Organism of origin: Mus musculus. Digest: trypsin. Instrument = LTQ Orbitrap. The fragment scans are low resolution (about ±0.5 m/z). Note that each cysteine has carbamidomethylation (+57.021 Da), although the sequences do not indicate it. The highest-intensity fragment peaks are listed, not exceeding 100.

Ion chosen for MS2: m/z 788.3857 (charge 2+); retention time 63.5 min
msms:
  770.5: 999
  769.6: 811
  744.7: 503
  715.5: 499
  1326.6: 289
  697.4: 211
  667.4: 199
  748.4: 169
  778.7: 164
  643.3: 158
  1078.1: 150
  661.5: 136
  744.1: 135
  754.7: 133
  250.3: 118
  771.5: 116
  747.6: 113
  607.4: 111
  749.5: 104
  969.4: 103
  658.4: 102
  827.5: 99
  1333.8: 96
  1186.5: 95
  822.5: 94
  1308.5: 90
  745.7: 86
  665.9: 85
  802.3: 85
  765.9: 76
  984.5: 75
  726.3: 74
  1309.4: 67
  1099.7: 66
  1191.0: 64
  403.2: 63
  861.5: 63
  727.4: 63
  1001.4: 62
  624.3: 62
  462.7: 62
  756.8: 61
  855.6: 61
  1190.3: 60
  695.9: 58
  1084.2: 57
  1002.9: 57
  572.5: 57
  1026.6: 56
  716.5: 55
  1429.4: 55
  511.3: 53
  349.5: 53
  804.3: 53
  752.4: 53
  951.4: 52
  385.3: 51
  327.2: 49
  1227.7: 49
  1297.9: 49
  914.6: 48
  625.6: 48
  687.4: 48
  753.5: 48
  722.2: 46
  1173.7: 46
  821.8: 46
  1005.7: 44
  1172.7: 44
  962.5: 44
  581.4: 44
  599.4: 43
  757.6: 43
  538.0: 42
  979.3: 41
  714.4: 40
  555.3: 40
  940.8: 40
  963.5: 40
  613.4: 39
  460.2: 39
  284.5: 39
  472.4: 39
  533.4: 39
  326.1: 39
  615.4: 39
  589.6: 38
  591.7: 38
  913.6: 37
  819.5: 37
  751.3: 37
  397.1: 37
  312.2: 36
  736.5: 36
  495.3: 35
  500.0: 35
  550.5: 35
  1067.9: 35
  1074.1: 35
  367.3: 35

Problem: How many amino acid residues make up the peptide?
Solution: 14 residues.

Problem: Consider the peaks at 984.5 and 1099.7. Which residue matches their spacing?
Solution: The match is aspartate (D): gap 115.2, residue mass 115.0.

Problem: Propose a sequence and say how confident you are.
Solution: LEFSDETFGSNVPK(+6) (almost certain, 99%)

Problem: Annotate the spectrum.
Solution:
  1326.6 b12
  667.4 y12²⁺
  754.7 y7
  250.3 y2
  607.4 y6
  969.4 b8
  1333.8 y12
  1186.5 y11
  822.5 b7
  1308.5 b12-H2O
  984.5 y9
  1309.4 b12-H2O iso1
  1099.7 y10
  855.6 y8
  1026.6 b9
  349.5 y3
  1227.7 b11
  533.4 y5-NH3
  736.5 y7-H2O

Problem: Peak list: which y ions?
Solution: y2, y3, y6, y7, y8, y9, y10, y11 and y12.

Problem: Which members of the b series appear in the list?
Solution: b7, b8, b9, b11 and b12.